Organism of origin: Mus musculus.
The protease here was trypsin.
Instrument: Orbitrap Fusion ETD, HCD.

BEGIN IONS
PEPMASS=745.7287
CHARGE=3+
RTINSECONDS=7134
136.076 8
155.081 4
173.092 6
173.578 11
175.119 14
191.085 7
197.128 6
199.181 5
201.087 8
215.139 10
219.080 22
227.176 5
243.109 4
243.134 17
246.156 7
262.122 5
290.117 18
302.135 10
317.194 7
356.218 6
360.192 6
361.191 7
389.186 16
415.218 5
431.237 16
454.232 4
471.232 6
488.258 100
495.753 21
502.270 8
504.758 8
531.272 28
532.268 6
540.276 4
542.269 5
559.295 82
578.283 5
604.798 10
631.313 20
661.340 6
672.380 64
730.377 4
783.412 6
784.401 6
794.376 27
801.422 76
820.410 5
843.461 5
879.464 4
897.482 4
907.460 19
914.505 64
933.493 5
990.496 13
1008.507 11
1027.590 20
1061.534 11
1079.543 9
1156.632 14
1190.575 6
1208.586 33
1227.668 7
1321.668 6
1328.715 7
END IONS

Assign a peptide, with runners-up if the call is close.
M(+15.99)AAVLEYLTAEILELAGNAAR
Certainty: 99%
Not ruled out: none found

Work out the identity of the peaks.
immonium Y at 136.076, b2-CH4SO at 155.081, internal TA at 173.092, y1 at 175.119, a2 at 191.085, internal LT-H2O at 197.128, internal IL-CO at 199.181, internal AE at 201.087, internal LT at 215.139, b2 at 219.080, internal IL at 227.176, internal AGN at 243.109, internal LE at 243.134, y2 at 246.156, a3 at 262.122, b3 at 290.117, internal TAE at 302.135, y3 at 317.194, internal EIL at 356.218, a4 at 361.191, b4 at 389.186, internal LTAE at 415.218, y4 at 431.237, y5-NH3 at 471.232, y5 at 488.258, b5 at 502.270, y6-NH3 at 542.269, y6 at 559.295, b6 at 631.313, y7 at 672.380, b7-CH4SO at 730.377, y8-H2O at 783.412, y8-NH3 at 784.401, b7 at 794.376, y8 at 801.422, b8-CH4SO at 843.461, a8 at 879.464, y9-NH3 at 897.482, b8 at 907.460, y9 at 914.505, b9-H2O at 990.496, b9 at 1008.507, y10 at 1027.590, b10-H2O at 1061.534, b10 at 1079.543, y11 at 1156.632, b11-H2O at 1190.575, b11 at 1208.586, y12 at 1227.668, b12 at 1321.668, y13 at 1328.715

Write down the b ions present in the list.
b2, b3, b4, b5, b6, b7, b8, b9, b10, b11 and b12.

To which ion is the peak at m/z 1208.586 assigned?
The ion at m/z 1208.586 is b11, corresponding to the first 11 residues (MAAVLEYLTAE), charge 1+.

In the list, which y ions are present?
y1, y2, y3, y4, y5, y6, y7, y8, y9, y10, y11, y12 and y13.

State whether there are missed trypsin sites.
Count: 0.